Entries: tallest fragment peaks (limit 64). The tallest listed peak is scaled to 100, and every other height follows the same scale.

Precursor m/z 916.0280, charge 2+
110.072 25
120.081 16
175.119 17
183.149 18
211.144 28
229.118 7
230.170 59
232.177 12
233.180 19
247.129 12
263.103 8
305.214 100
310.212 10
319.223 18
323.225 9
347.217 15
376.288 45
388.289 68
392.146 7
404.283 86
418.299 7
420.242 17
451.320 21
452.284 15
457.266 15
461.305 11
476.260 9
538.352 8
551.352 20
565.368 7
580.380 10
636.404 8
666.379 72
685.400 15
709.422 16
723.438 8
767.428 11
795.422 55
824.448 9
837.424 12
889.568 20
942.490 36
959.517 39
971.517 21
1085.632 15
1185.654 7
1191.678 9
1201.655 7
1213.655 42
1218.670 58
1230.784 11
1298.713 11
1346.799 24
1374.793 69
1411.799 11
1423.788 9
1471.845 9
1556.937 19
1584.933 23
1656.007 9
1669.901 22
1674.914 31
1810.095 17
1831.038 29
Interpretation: (+304.21)-VFDEFK(+304.21)PLVE
Match confidence: almost certain, 99%
Modified residues: a TMTpro tag on the N-terminus and a TMTpro tag on K6 | Theoretical neutral mass: 1830.0424 Da | Cleavages seen: 8 of 9 | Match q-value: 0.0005 | From protein: Albumin (ALB, P02768) | Position in protein: 397-406 | Termini: one end was not made by the enzyme | Order taken from the database: V9-E10
Peak annotations: 305.21: cleaved tag, 404.28: b1, 666.38: b3, 1374.79: b6, 795.42: b4, 376.29: a1, 942.49: b5, 1346.80: a6, 1584.93: b8, 889.57: y5, 551.35: b2, 1556.94: a8, 709.42: internal EFK(+304.21), 120.08: imm F, 457.27: y4, 247.13: y2, 767.43: a4, 310.21: internal PLV, 1471.85: b7, 824.45: internal DEFK(+304.21), 392.15: internal FDE, 229.12: y2-H2O

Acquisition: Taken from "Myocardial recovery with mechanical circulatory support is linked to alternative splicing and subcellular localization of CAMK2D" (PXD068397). Taxon: Homo sapiens. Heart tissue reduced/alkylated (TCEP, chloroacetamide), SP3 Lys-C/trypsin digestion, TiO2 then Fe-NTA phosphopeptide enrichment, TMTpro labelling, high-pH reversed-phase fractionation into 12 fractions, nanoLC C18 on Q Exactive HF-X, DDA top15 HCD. The proteins underwent trypsin digestion. Mass spectrometer used: Q Exactive HF-X. Note that fragments of known charge are reported as if singly charged.